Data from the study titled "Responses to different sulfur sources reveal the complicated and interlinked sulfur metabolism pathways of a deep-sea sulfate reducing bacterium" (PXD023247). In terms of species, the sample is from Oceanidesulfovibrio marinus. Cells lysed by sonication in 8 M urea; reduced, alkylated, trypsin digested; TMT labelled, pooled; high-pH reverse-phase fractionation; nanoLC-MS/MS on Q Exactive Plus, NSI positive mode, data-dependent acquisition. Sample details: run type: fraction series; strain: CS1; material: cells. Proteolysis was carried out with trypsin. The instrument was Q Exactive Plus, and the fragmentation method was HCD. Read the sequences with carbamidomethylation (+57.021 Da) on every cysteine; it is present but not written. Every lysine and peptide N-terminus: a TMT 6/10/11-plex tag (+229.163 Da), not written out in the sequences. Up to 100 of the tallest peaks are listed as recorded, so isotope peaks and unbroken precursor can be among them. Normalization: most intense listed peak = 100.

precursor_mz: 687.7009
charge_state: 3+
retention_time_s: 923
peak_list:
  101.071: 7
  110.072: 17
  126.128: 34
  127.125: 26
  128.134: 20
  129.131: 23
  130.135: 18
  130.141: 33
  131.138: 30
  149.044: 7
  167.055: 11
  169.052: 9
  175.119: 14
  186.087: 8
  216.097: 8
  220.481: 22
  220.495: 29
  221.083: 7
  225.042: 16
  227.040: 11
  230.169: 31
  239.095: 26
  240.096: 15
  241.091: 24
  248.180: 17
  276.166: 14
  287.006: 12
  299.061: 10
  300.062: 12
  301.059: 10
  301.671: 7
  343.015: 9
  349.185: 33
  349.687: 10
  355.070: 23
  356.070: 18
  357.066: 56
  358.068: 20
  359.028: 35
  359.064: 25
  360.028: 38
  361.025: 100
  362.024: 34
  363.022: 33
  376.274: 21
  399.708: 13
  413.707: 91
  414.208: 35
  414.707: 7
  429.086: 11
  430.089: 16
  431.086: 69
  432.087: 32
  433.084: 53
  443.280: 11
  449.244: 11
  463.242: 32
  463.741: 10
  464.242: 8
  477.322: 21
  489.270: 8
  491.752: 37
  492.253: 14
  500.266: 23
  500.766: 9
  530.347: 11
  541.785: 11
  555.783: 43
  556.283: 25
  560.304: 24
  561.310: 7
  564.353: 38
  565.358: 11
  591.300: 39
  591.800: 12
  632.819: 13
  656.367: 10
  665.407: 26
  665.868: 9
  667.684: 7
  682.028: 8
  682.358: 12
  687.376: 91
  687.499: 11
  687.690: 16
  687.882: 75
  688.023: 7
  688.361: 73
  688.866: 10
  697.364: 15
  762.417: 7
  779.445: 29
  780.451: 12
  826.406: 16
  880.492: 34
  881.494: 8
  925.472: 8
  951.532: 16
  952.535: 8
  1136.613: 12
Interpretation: QMAHEVGQATNTSTK 0.99
PTMs: only the fixed ones
Molecular formula: C80[13C]8H147N23[15N]2O29S
Monoisotopic mass: 2060.0726 Da
Share of listed intensity explained: 44%
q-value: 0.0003
Precursor neutral mass: 2060.081 Da
Residues whose order the peaks leave open: Q1-M2
Interpreted peaks: 101.071 is imm Q, 110.072 is imm H, 126.128 is tag reporter, 127.125 is tag reporter, 128.134 is tag reporter, 129.131 is tag reporter, 130.135 is tag reporter, 130.141 is tag reporter, 131.138 is tag reporter, 230.169 is intact tag, 349.185 is b4^2+, 349.687 is b4^2+ 13C, 376.274 is y1, 413.707 is b5^2+, 414.208 is b5^2+ 13C, 414.707 is b5^2+ 13C2, 463.242 is b6^2+, 463.741 is b6^2+ 13C, 464.242 is b6^2+ 13C2, 477.322 is y2, 489.270 is b2, 491.752 is b7^2+, 492.253 is b7^2+ 13C, 555.783 is b8^2+, 556.283 is b8^2+ 13C, 560.304 is b3, 561.310 is b3 13C, 564.353 is y3, 565.358 is y3 13C, 591.300 is b9^2+, 591.800 is b9^2+ 13C, 632.819 is b10-H2O^2+, 665.407 is y4, 682.028 is precursor-NH3^3+, 682.358 is precursor-NH3^3+ 13C, 697.364 is b4, 762.417 is y5-NH3, 779.445 is y5, 780.451 is y5 13C, 826.406 is b5, 880.492 is y6, 881.494 is y6 13C, 925.472 is b6, 951.532 is y7, 952.535 is y7 13C, 1136.613 is y9